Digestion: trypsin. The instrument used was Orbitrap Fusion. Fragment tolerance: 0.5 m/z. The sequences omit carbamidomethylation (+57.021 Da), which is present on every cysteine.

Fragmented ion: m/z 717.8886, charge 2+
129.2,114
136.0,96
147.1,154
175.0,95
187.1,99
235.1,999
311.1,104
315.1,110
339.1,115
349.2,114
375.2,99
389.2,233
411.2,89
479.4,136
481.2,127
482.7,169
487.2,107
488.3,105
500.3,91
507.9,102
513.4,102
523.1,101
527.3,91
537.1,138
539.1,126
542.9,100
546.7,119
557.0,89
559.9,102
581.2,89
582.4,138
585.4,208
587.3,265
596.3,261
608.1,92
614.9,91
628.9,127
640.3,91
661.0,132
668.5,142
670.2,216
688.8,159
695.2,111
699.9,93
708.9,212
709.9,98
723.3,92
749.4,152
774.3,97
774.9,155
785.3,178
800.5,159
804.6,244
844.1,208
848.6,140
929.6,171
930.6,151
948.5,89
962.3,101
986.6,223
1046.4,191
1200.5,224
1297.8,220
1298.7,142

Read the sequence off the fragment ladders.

Precursor m/z 717.8886 at 2+ works out to 1433.763 Da neutral mass.

y ladder from the C-terminus, baseline water + proton = 19.018:
y1 147.1: +128.1 = K/Q
y(n) 389.2: +242.1 = maybe E + L/I, or K/Q + N; order not shown
y(n) 587.3: +198.1 = maybe P + T, or V + V; order not shown
y(n) 800.5: +213.2 = maybe G + R, or N + V; order not shown
y(n) 929.6: +129.1 = E
y(n) 986.6: +57.0 = G
y(n) 1297.8: +311.2 = a stretch that the mass alone does not identify
From the end of the y ladder to the whole peptide (MH+): 137.0 = H

b ions in order from the N-terminus, measured from a proton (1.007):
b2 235.1: +234.1 = maybe A + Y, or F + S, or H + P, or M(+15.99) + S; order not shown
b(n) 749.4: +514.3 = a stretch that the mass alone does not identify
b(n) 848.6: +99.2 = V
b(n) 1046.4: +197.8 = maybe P + T, or V + V; order not shown

b 235.1 plus y 1297.8 differs from the neutral mass plus two protons by 97.1 = P
b 235.1 plus y 986.6 differs from the neutral mass plus two protons by 214.1 = maybe D + V, or L/I + T; order not shown
b 749.4 plus y 800.5 differs from the neutral mass plus two protons by 114.1 = N

Putting the steps together: HP{214.1}GENV{197.8}{242.1}(K/Q). This is not a full sequence.

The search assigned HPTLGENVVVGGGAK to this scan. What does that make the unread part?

214.1 = TL (calculated 214.132)
197.8 = VV (calculated 198.137)
242.1 = GGGA (calculated 242.102)
Peptide mass: 1433.763 Da (calculated).

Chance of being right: 99%
Assigned peaks: 147.1 y1, 389.2 y5, 587.3 y7, 800.5 y9, 929.6 y10, 986.6 y11, 1297.8 y14, 235.1 b2, 749.4 b7, 848.6 b8, 1046.4 b10, 315.1 y4-NH3, 1200.5 y13 or b13-NH3, 708.9 p-H2O^2, 1298.7 y14 M+1